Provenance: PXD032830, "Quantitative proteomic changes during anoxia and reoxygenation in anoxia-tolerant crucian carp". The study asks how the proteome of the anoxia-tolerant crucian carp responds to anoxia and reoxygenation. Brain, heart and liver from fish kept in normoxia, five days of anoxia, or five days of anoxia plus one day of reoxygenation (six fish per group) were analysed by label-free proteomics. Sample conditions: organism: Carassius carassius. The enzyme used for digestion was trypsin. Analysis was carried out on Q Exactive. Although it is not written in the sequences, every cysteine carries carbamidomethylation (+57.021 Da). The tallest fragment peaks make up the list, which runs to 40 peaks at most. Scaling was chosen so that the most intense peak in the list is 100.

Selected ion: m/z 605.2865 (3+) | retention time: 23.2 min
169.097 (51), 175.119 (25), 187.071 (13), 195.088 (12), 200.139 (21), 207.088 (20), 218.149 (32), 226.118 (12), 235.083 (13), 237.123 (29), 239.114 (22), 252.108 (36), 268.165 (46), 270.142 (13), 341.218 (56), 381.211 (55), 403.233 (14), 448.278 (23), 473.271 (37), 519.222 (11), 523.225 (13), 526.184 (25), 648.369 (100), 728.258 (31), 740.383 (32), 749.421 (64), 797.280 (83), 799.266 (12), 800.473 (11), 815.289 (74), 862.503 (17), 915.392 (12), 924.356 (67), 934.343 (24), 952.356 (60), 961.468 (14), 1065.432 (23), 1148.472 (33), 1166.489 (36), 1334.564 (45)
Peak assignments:
mz,ion
169.097,PA internal
200.139,y2-H2O
218.149,y2
235.083,b2-NH3
252.108,b2
268.165,PAV internal
270.142,TPA internal
381.211,y3
526.184,b4
648.369,y6
728.258,b6
749.421,y7
797.280,b7-H2O
815.289,b7
862.503,y8
924.356,a8
934.343,b8-H2O
952.356,b8
1065.432,b9
1148.472,b10-H2O
1166.489,b10
1334.564,b12
Proposed peptide: HNNCMASHLTPAVYAK, probability 99%
Modifications: only the fixed ones; Formula: C77H120N24O23S2; Mass error: -1.3 ppm; Explained intensity: 72%; Bond coverage: 10 of 15; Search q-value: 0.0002; Order not shown by the fragments: H1-N2, N3-C4, M5-A6, P11-A12, A15-K16